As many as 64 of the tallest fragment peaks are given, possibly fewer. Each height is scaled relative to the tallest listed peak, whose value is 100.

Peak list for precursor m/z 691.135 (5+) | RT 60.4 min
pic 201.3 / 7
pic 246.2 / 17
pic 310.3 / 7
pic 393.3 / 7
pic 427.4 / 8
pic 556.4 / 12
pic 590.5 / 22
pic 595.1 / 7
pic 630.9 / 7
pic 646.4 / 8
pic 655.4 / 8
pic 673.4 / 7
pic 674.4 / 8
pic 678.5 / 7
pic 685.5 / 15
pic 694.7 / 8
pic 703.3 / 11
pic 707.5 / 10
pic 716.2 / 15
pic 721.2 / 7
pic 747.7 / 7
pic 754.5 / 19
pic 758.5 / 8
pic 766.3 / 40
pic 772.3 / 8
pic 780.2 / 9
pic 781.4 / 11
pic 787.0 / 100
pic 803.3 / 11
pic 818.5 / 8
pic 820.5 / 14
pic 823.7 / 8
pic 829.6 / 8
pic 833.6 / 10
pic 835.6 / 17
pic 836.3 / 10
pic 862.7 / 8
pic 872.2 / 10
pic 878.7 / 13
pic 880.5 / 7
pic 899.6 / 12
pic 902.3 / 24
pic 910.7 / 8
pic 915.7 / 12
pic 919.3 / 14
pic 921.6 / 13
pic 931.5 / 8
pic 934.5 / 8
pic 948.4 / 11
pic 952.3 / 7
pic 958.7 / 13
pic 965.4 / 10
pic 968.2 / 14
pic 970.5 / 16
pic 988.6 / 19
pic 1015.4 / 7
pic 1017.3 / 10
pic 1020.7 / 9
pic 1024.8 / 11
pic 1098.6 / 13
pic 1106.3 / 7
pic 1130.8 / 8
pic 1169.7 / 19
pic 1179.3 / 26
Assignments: 310.3 -> y2 +YK; 685.5 -> y5 +FDI; 899.6 -> y7 +LT; 970.5 -> y8 +A; 1098.6 -> y9 +K; 1169.7 -> y10 +A; 833.6 -> y14^2; 556.4 -> y14^3; 902.3 -> y15^2 +H; 1130.8 -> y19^2; 754.5 -> y19^3; 1179.3 -> y20^2 +P; 835.6 -> y21^3 +F; 878.7 -> y22^3 +E; 988.6 -> y25^3 +AEE; 1020.7 -> y26^3 +P; 246.2 -> b2 +MN; 393.3 -> b3 +F; 948.4 -> b8; 673.4 -> b6-NH3
Interpretation: MNFPAEEEFPDLTKHNNHMAKALTFDIYK
Est. probability: 0.99
Theoretical neutral mass: 3450.6377 Da
Protein's organism: Pogona vitticeps
Order not shown by the fragments: M1-N2, A5-E7, D11-K14, N16-M19, L23-T24, F25-I27, Y28-K29

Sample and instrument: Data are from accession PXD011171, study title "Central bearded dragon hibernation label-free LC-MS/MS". The sample was obtained from Pogona vitticeps. Proteolysis: trypsin. Data were collected on Orbitrap Fusion Lumos. Expect fragment mass errors of up to 0.5 m/z.